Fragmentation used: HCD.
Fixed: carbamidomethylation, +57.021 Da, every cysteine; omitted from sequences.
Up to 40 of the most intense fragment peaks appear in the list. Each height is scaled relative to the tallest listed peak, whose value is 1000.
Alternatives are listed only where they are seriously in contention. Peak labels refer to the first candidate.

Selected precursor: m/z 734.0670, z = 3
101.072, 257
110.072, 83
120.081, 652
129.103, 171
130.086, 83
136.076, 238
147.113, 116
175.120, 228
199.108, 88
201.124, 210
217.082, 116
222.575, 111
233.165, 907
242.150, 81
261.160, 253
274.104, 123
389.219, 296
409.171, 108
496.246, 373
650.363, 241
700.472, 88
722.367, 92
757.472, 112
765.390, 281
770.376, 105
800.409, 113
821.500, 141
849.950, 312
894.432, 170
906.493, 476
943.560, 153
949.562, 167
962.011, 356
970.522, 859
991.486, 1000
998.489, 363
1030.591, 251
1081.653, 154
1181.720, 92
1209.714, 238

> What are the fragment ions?
175.120 → y1 +R
650.363 → y5
765.390 → y6 +D
894.432 → y7 +E
991.486 → y8 +P
496.246 → y8^2
722.367 → y13^2
800.409 → y14^2 +R
849.950 → y15^2 +V
906.493 → y16^2 +L
970.522 → y17^2 +Q
261.160 → b2 +FI
389.219 → b3 +Q
757.472 → b6 +LVR
1081.653 → b10
1209.714 → b11 +Q
962.011 → y17-NH3^2
233.165 → a2
1181.720 → a11
201.124 → internal-TV
217.082 → internal-DT
242.150 → internal-IQ
101.072 → imm. Q
120.081 → imm. F

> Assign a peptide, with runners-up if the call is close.
FIQLVRPGVAQPEDTVQFR (confident)